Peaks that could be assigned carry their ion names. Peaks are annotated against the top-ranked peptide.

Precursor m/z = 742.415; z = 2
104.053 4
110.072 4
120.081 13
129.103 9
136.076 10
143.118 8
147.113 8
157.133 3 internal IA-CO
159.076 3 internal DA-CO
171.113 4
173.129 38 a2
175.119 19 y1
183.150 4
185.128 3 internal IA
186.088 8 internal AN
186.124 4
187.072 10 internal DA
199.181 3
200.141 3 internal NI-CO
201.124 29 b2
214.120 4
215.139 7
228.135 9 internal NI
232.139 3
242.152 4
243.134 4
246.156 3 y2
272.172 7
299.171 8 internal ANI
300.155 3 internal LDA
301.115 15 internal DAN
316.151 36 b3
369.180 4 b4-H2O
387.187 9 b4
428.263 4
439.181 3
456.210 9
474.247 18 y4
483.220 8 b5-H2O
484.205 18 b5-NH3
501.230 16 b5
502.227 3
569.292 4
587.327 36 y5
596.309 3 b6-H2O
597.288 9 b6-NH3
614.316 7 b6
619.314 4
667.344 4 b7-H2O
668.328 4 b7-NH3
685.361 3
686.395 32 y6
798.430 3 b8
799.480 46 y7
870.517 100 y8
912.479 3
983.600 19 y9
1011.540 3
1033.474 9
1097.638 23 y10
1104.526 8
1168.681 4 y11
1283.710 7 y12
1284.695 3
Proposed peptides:
1. SLDANIALVLNNAR | very strong, 99%
Elemental formula: C63H110N20O21
Intensity explained: 78%
Backbone bonds with an ion: 11 of 13
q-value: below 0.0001
Stretches of unproven order: S1-L2

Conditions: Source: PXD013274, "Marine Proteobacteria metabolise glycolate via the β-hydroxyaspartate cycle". The specimen is from Paracoccus denitrificans PD1222. Recorded for this sample: strain: PD1222; material: cells; time: mid-exponential phase; extract: SDS lysate, tryptic peptides (SP3). The proteins were cleaved with trypsin. The instrument in this experiment was Q Exactive.